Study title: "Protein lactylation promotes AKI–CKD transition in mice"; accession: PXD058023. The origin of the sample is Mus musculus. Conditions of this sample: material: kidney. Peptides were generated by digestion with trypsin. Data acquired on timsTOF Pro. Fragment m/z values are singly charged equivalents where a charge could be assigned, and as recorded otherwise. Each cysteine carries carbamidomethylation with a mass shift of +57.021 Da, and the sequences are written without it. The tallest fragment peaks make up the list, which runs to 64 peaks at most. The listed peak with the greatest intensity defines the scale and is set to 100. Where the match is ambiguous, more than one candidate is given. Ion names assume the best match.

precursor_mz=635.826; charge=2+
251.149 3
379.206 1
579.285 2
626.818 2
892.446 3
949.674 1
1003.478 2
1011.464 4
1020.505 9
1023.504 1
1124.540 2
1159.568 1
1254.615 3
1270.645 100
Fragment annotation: 892.446 y6 | 1020.505 y7 | 579.285 y8²⁺ | 251.149 b2 | 379.206 b3 | 1011.464 b7 | 1124.540 b8 | 1003.478 y7-NH3 | 626.818 precursor-H2O²⁺ | 1270.645 precursor
Sequences that fit:
#1 LHQECEK[+86.0368]LK: 85%
#2 none of these: 15%
Modifications: hydroxyisobutyrylation on K7
Calculated monoisotopic mass: 1269.6387 Da
Intensity explained: 95%
Bonds covered: 5 of 8
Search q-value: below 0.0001
Source protein: Heat shock protein 105 kDa (Hsph1, Q61699)
Protein positions: 266-274
Protein's organism: Mus musculus
Order taken from the database: E4-K7